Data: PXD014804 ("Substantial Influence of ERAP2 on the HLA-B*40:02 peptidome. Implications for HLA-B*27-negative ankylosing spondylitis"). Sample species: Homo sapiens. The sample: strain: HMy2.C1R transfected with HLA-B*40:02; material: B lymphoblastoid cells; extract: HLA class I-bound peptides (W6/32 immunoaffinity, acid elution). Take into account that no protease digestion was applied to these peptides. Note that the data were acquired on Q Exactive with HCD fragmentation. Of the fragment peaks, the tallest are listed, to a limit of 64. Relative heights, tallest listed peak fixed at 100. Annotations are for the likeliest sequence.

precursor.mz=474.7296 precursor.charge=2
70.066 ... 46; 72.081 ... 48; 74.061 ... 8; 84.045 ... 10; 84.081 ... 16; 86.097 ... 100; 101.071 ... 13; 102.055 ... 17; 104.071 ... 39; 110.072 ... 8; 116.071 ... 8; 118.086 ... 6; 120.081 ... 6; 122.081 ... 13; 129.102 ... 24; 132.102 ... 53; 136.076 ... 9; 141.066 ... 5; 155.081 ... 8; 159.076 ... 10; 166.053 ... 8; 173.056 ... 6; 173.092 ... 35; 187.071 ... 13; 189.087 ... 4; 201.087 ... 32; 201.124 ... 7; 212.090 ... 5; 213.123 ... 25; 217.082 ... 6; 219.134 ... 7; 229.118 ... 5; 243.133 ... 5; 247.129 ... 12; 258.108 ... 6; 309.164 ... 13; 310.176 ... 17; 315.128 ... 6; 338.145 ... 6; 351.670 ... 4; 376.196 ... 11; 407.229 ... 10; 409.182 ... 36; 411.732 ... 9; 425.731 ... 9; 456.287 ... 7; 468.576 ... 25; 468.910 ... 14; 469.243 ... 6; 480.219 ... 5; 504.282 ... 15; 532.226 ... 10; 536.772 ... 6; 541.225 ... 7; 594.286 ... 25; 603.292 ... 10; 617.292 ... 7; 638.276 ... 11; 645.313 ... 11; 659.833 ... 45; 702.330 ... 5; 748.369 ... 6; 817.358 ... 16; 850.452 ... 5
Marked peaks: {"84.045": "Imm-E-H2O", "86.097": "Imm-L/I", "102.055": "Imm-E", "110.072": "Imm-H", "132.102": "y1+", "173.092": "a2+", "201.087": "b2+", "229.118": "y2-H2O+", "247.129": "y2+", "338.145": "b3+", "351.670": "b7++", "409.182": "b8++", "532.226": "b5+", "645.313": "b6+", "702.330": "b7+", "748.369": "y7+", "817.358": "b8+"}
Top hit: AEHHGIGDL [secure, 99%]
Error: -1.5 ppm | From protein: Treslin (TICRR, Q7Z2Z1) | Organism: Homo sapiens | Precursor neutral mass: 947.445 Da